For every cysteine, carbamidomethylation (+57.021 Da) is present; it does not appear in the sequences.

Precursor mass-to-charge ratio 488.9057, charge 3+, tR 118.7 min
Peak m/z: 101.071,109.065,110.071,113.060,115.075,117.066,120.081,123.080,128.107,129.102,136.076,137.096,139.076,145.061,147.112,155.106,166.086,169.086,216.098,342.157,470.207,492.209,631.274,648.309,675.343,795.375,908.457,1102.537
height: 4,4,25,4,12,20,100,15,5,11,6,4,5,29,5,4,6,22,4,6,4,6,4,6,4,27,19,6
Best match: SGAFGHLFRPDNF
Confidence in the match: near certain
Competing matches: none close
PTMs: none | Chemical formula: C68H93N19O18 | Theoretical neutral mass: 1463.6946 Da | Mass error: +0.5 ppm | Intensity explained: 70% | Backbone bonds with an ion: 8 of 12 | From protein: Tubulin beta-3 chain (Tubb3, Q9ERD7) | Protein's organism: Mus musculus | Precursor neutral mass: 1463.695 Da | Termini: one end was not made by the enzyme
Fragment assignments: immonium H at 110.071 | a_2 at 117.066 | immonium F at 120.081 | b_2 at 145.061 | y_1 at 166.086 | b_3 at 216.098 | int FGH at 342.157 | y_4 at 492.209 | y_5 at 648.309 | y_6 at 795.375 | y_7 at 908.457 | y_9 at 1102.537

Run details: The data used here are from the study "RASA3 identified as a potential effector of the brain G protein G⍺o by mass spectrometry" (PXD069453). The specimen is from Mus musculus. Whole brain lysate pretreated with GDP or GTPγS; anti-Gαo or control IgG crosslinked-bead IP; short SDS-PAGE gel plug, in-gel trypsin digestion; nanoACQUITY UPLC C18, Q Exactive Plus DDA HCD. The sample was digested using trypsin. Acquired on Q Exactive Plus.